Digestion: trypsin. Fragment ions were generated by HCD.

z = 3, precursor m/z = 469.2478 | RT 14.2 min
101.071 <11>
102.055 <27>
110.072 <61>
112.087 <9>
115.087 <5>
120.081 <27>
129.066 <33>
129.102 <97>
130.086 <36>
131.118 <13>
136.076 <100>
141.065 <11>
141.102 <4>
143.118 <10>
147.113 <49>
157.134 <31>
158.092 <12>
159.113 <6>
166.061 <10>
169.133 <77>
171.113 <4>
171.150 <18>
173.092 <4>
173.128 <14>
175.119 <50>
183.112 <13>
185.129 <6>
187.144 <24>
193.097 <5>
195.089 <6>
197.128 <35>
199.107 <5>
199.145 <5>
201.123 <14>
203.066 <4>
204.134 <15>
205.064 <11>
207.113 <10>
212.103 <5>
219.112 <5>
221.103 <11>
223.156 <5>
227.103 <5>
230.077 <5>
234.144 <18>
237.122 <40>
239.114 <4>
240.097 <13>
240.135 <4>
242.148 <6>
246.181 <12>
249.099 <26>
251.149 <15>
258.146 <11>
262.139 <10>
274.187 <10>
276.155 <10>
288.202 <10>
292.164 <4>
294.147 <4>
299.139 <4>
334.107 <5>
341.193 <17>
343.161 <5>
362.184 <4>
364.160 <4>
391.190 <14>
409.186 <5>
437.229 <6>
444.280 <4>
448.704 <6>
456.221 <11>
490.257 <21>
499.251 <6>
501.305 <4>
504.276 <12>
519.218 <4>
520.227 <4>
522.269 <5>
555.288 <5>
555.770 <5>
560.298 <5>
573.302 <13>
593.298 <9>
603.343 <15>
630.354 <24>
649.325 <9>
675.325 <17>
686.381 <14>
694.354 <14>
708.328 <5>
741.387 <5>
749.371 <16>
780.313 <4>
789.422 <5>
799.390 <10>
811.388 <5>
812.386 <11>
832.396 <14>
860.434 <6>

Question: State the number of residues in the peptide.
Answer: Residues: 13.

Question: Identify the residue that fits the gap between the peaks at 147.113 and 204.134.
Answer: The difference is 57.021, which corresponds to glycine (G), residue mass 57.021.

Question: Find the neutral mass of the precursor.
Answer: M = (m/z − 1.00728) × 3 = 1404.722 Da.

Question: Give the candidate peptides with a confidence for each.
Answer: PVVTIM(ox)GHVDHGK - 99%

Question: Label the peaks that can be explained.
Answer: 129.102: y1-18, 169.133: a2, 110.072: imm(H), 147.113: y1, 130.086: y1-17, 197.128: b2, 675.325: y6-17, 341.193: y3, 749.371: y7, 204.134: y2, 456.221: y4, 448.704: y8^2, 555.770: y10^2, 555.288: y5